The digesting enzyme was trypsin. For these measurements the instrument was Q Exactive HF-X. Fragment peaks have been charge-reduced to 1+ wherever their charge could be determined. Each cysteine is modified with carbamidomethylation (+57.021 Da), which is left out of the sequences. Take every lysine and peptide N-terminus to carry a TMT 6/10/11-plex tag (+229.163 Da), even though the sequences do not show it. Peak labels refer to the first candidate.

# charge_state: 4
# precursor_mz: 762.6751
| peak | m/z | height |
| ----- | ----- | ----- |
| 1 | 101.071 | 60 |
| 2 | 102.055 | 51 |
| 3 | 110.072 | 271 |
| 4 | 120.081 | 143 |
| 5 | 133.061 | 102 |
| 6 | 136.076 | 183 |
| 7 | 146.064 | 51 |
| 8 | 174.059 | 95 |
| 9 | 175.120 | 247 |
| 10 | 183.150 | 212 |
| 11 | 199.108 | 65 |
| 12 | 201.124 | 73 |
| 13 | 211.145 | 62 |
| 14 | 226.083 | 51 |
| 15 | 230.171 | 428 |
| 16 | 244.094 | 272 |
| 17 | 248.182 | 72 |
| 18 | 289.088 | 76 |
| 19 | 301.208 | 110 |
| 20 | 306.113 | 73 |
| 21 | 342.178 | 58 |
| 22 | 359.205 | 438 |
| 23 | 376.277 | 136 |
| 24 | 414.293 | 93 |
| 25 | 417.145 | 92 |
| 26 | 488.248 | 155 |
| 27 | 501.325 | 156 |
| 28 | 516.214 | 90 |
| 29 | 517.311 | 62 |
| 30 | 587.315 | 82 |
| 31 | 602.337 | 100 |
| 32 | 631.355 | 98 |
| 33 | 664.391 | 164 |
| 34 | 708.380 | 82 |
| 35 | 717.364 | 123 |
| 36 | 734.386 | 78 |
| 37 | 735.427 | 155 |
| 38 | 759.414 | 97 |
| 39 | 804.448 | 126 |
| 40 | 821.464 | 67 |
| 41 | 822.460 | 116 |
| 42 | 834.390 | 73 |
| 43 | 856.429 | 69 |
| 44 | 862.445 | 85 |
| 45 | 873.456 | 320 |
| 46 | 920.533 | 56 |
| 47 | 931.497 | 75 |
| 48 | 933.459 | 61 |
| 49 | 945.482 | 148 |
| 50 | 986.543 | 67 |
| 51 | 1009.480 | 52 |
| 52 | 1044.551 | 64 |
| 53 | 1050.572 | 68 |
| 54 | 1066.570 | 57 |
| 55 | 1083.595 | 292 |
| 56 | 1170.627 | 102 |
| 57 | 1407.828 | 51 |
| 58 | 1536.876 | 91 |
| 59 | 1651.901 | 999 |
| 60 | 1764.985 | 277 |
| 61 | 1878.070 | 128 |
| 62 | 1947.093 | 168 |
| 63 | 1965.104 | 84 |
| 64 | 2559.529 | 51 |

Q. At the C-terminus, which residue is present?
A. Arginine, written R.

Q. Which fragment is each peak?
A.
- 175.120: y1 +R
- 517.311: y4 +TLQ
- 631.355: y5 +N
- 759.414: y6 +Q
- 873.456: y7 +N
- 986.543: y8 +I
- 1083.595: y9 +P
- 1170.627: y10 +S
- 301.208: b1 +A
- 414.293: b2 +L
- 501.325: b3 +S
- 664.391: b4 +Y
- 735.427: b5 +A
- 822.460: b6 +S
- 1050.572: b8 +LD
- 1407.828: b9 +K
- 1536.876: b10 +E
- 1651.901: b11 +D
- 1764.985: b12 +L
- 1878.070: b13 +L
- 1965.104: b14 +S
- 856.429: y7-17
- 1066.570: y9-17
- 804.448: b6-18
- 1947.093: b14-18
- 183.150: int PI-28
- 201.124: int LS
- 211.145: int PI
- 602.337: int DKE
- 717.364: int DKED
- 101.071: imm. Q
- 102.055: imm. E
- 136.076: imm. Y
- 230.171: cleaved tag

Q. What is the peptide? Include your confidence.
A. ALSYASLDKEDLLSPINQNTLQR
Match probability: 99%